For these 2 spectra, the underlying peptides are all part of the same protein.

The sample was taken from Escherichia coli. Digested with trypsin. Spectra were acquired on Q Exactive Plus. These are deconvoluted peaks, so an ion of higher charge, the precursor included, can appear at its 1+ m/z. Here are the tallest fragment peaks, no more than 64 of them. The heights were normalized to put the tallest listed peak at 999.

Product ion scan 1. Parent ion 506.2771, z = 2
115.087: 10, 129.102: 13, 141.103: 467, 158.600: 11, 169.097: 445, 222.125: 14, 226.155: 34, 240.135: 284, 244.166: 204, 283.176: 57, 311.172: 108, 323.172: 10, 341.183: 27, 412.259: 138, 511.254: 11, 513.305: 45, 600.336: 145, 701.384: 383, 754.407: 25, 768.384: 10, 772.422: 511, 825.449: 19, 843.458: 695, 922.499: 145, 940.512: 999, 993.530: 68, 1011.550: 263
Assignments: {"244.166": "y2", "412.259": "y4", "513.305": "y5", "600.336": "y6", "701.384": "y7", "772.422": "y8", "843.458": "y9", "940.512": "y10", "169.097": "b2", "240.135": "b3", "311.172": "b4", "768.384": "b9", "129.102": "y1-H2O", "226.155": "y2-H2O", "754.407": "y8-H2O", "825.449": "y9-H2O", "922.499": "y10-H2O", "222.125": "b3-H2O", "141.103": "a2", "283.176": "a4", "1011.550": "parent", "341.183": "int PAAT"}
Proposed peptide: APAATSTPAPK (confidence 99%)

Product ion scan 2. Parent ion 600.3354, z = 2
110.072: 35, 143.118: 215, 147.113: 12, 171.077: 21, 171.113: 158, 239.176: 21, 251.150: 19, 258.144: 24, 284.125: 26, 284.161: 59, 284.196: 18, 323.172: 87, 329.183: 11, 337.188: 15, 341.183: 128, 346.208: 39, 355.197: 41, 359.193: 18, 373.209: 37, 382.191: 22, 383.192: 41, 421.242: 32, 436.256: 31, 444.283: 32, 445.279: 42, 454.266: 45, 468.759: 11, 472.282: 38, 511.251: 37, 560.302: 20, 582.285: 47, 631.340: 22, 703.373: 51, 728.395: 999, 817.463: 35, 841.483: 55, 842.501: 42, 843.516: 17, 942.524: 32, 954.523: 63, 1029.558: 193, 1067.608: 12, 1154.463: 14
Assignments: {"147.113": "y1", "346.208": "y3", "445.279": "y4", "560.302": "y5", "631.340": "y6", "728.395": "y7", "841.483": "y8", "421.242": "y8++", "942.524": "y9", "1029.558": "y10", "171.113": "b2", "258.144": "b3", "359.193": "b4", "472.282": "b5", "329.183": "y3-NH3", "341.183": "b4-H2O", "454.266": "b5-H2O", "143.118": "a2", "444.283": "a5", "284.125": "int PAD", "383.192": "int PADV", "511.251": "int PADVQ", "582.285": "int PADVQA"}
Proposed peptide: AVSTLPADVQAK (confidence 99%)

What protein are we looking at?
Cell division protein DamX (damX, Q8X826).

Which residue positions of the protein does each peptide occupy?
APAATSTPAPK (297-307), AVSTLPADVQAK (402-413).

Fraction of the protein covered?
That is 23 of 428 residues, so 5%.